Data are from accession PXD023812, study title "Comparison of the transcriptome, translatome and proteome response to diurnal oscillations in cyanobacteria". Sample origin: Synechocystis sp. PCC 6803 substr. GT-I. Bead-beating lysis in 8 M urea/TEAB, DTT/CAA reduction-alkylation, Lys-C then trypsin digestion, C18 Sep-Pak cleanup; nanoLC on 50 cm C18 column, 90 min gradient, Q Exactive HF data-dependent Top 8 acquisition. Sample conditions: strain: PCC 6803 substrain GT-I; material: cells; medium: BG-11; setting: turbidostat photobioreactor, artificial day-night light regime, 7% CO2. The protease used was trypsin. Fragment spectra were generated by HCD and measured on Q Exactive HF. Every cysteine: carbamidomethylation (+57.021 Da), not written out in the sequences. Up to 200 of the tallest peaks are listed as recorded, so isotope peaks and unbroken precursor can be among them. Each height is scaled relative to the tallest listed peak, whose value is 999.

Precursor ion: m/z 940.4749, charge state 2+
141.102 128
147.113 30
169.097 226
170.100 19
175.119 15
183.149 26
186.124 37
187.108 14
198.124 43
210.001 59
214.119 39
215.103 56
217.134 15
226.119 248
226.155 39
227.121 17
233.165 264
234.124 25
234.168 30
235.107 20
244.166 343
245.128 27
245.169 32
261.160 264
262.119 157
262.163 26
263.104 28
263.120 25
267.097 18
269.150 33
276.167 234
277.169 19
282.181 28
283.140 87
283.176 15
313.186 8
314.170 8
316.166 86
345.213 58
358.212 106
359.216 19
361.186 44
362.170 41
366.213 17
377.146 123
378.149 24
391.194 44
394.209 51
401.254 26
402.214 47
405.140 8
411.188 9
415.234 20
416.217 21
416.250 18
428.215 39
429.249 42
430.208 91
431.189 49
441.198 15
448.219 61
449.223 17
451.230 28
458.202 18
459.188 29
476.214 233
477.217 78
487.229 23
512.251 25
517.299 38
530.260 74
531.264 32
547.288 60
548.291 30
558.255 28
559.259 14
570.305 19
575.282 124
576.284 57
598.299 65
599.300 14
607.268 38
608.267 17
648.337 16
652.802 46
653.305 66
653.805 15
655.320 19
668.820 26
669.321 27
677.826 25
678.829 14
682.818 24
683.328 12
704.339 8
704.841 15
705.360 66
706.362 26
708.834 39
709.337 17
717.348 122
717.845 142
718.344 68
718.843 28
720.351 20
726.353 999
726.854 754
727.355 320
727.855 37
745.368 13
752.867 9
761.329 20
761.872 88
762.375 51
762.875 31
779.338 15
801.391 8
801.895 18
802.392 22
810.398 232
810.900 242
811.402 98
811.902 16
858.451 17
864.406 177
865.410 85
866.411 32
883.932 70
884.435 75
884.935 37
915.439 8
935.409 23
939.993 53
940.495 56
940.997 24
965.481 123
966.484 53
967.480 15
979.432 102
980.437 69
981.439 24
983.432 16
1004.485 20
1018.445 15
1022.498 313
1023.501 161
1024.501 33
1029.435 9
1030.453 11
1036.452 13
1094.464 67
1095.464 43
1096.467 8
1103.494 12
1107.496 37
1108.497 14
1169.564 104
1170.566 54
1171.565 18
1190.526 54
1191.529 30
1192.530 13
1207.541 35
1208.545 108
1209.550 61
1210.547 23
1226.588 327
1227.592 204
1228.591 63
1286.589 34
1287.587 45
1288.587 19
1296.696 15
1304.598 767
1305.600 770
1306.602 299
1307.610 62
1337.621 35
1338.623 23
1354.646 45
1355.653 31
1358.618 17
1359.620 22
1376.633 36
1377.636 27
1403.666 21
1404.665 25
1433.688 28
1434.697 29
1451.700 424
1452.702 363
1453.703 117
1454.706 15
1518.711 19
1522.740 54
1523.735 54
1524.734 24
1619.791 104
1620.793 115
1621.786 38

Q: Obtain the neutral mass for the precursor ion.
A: Applying (m/z − 1.00728) × 2 yields 1878.935 Da.

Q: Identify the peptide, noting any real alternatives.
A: IFPAPQGFGPYGMTATPK, probability 99%

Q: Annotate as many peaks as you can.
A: 141.10 is internal-PA-CO; 147.11 is y1; 169.10 is internal-PA; 170.10 is internal-PA isotope; 198.12 is internal-PQ-CO; 217.13 is internal-FP-CO; 226.12 is internal-PQ; 226.16 is y2-H2O; 227.12 is internal-PQ isotope; 233.17 is a2; 234.17 is a2 isotope; 244.17 is y2; 245.13 is internal-FP; 245.17 is y2 isotope; 261.16 is b2; 262.12 is internal-GFG; 262.16 is b2 isotope; 263.12 is internal-GFG isotope; 283.14 is internal-PQG; 316.17 is internal-FPA; 345.21 is y3; 358.21 is b3; 359.22 is b3 isotope; 394.21 is internal-PAPQ; 401.25 is a4; 416.25 is y4; 429.25 is b4; 430.21 is internal-PQGF; 451.23 is internal-PAPQG; 487.23 is internal-PQGFG; 517.30 is y5; 598.30 is internal-PAPQGF; 599.30 is internal-PAPQGF isotope; 648.34 is y6; 668.82 is y13-H2O++; 669.32 is y13-H2O++ isotope; 677.83 is y13++; 705.36 is y7; 706.36 is y7 isotope; 717.35 is y14-H2O++; 717.85 is y14-NH3++; 718.34 is y14-NH3++ isotope; 718.84 is y14-NH3++ 2nd isotope; 726.35 is y14++; 726.85 is y14++ isotope; 727.36 is y14++ 2nd isotope; 727.86 is y14++ 3rd isotope; 752.87 is y15-H2O++; 761.87 is y15++; 762.38 is y15++ isotope; 762.88 is y15++ 2nd isotope; 801.39 is y16-H2O++; 810.40 is y16++; 810.90 is y16++ isotope; 811.40 is y16++ 2nd isotope; 811.90 is y16++ 3rd isotope; 858.45 is b8; 883.93 is y17++; 884.44 is y17++ isotope; 884.94 is y17++ 2nd isotope; 965.48 is y9; 966.48 is y9 isotope; 967.48 is y9 2nd isotope; 1004.49 is y10-H2O; 1022.50 is y10; 1023.50 is y10 isotope; 1024.50 is y10 2nd isotope; 1169.56 is y11; 1170.57 is y11 isotope; 1171.57 is y11 2nd isotope; 1226.59 is y12; 1227.59 is y12 isotope; 1228.59 is y12 2nd isotope; 1337.62 is y13-NH3; 1338.62 is y13-NH3 isotope; 1354.65 is y13; 1355.65 is y13 isotope; 1433.69 is y14-H2O; 1434.70 is y14-H2O isotope; 1451.70 is y14; 1452.70 is y14 isotope; 1453.70 is y14 2nd isotope; 1454.71 is y14 3rd isotope; 1518.71 is b15-NH3; 1522.74 is y15; 1523.74 is y15 isotope; 1524.73 is y15 2nd isotope; 1619.79 is y16; 1620.79 is y16 isotope; 1621.79 is y16 2nd isotope

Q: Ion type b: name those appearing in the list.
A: b2, b3, b4 and b8.

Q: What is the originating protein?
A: Virginiamycin B lyase (sll0173, Q55557), residues 186 to 203.

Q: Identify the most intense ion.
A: The peak at m/z 726.353 belongs to y14++, i.e. the last 14 residues (PQGFGPYGMTATPK), charge 2+.